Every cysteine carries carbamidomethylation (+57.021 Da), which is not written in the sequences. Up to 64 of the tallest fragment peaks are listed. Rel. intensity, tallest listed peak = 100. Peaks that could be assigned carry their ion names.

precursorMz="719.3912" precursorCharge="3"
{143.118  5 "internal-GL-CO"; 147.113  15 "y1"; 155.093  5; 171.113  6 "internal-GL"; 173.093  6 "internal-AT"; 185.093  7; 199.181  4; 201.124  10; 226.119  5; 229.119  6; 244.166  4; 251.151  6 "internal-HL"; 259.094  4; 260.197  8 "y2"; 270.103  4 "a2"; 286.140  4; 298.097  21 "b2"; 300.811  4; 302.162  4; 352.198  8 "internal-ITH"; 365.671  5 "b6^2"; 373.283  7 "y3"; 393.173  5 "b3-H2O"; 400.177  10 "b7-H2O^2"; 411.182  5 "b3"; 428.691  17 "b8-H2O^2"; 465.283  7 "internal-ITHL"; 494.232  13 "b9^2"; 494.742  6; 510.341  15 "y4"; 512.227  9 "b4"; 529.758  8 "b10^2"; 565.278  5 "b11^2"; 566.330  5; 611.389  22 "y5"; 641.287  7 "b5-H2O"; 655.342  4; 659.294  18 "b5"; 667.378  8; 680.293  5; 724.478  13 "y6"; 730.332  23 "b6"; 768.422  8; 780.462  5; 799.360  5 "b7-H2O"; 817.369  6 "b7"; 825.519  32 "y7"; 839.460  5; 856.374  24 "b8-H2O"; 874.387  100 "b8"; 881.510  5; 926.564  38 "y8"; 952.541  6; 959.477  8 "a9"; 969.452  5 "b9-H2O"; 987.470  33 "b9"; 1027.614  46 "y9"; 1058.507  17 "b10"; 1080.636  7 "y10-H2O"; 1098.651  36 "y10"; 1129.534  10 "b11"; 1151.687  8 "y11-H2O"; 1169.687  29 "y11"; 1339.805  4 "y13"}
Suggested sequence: HCLTFASGLAATTTITHLLK
Reliability: 0.99
Elemental formula: C96H158N26O28S | Theoretical neutral mass: 2155.1460 Da | Matched intensity: 86% | Protein match: Cystathionine gamma-lyase (Cth, A0A0G2K3C5) | Position in protein: 82-101 | Measured neutral mass: 2155.152 Da | Residues whose order the peaks leave open: H1-C2

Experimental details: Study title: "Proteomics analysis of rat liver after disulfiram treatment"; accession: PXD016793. The sample is from Rattus norvegicus. Conditions of this sample: strain: Sprague-Dawley; material: liver; treatment: none (standard diet alone); dose: 0 mg/kg body weight; medium: standard diet; time: 12 weeks. Proteins were proteolysed with trypsin. Instrument and fragmentation method: Q Exactive, HCD.